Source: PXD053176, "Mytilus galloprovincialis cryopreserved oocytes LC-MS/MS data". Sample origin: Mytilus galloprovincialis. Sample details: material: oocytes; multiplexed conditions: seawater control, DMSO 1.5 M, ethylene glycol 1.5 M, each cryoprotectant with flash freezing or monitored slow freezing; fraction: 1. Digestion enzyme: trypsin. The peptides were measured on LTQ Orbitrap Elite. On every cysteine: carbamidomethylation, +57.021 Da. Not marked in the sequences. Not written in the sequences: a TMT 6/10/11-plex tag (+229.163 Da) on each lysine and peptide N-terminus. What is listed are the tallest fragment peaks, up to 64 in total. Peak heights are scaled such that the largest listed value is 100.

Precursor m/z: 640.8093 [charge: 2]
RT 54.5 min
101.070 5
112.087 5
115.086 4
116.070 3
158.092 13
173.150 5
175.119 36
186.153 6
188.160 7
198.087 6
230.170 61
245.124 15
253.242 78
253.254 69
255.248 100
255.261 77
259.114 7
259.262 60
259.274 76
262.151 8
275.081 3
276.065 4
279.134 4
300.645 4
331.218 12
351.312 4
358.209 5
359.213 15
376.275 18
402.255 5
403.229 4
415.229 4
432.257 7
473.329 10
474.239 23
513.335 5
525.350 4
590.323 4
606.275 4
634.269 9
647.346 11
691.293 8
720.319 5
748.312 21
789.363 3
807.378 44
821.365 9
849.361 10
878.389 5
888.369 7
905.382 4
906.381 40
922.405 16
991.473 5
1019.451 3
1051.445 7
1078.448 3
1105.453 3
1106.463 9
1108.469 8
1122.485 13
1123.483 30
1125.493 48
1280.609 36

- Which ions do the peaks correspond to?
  {"y1 +R": 175.12, "y2 +S": 262.15, "y4 +GL": 432.26, "y6 +GT": 590.32, "y7 +G": 647.35, "y8 +C": 807.38, "y9 +D": 922.41, "b1 +E": 359.21, "b2 +D": 474.24, "b3 +C": 634.27, "b4 +G": 691.29, "b5 +G": 748.31, "b6 +T": 849.36, "b7 +G": 906.38, "y1-NH3": 158.09, "y2-NH3": 245.12, "y3-NH3": 358.21, "y4-NH3": 415.23, "y8-H2O": 789.36, "y9-NH3": 905.38, "b7-H2O": 888.37, "a1": 331.22, "a3": 606.28, "a5": 720.32, "a6": 821.37, "a7": 878.39, "p": 1280.61, "int(CGG)": 275.08, "R-NH3 immonium": 112.09, "tag ion": 230.17}

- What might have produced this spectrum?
  EDCGGTGLSR
Est. probability: 0.99

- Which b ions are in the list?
  b1, b2, b3, b4, b5, b6 and b7.

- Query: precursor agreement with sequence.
  Calculated m/z 640.8088 implies an error of +0.9 ppm.

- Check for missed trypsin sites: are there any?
  None.

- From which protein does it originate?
  Isobutyryl-CoA dehydrogenase, mitochondrial (MGAL_10B036585, A0A8B6BVU6), residues 97 to 106.